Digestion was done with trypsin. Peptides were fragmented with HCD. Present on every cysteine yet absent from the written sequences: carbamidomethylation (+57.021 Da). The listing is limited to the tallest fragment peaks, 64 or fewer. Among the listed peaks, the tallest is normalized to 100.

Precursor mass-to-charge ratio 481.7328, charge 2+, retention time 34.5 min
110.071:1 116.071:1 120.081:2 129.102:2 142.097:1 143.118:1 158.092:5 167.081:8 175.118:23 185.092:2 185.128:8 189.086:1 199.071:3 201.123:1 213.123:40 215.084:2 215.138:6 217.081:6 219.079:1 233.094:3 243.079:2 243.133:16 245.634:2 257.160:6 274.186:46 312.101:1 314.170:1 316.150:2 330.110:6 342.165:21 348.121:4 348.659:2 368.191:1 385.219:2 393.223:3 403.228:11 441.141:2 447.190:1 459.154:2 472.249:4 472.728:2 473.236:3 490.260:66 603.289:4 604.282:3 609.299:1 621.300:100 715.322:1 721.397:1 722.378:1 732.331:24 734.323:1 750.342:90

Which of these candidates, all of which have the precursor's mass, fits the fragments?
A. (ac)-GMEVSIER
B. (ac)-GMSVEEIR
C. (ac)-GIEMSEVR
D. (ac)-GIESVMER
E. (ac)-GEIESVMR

The answer is (ac)-GIEMSEVR, option C.

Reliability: very high, 99%
Labelled peaks:
158.092 y1-NH3
175.118 y1
185.128 a2
189.086 int SE-CO
199.071 int SE-H2O
213.123 b2
215.138 int IE-CO
217.081 int SE
219.079 int MS
243.133 int IE
245.634 y4^2
257.160 y2-NH3
274.186 y2
314.170 a3
316.150 int SEV
330.110 int EMS-H2O
342.165 b3
348.121 int EMS
385.219 y3-H2O
403.228 y3
447.190 int MSEV
472.249 y4-H2O
472.728 prec-H2O^2
473.236 y4-NH3
490.260 y4
603.289 y5-H2O
621.300 y5
732.331 y6-H2O
750.342 y6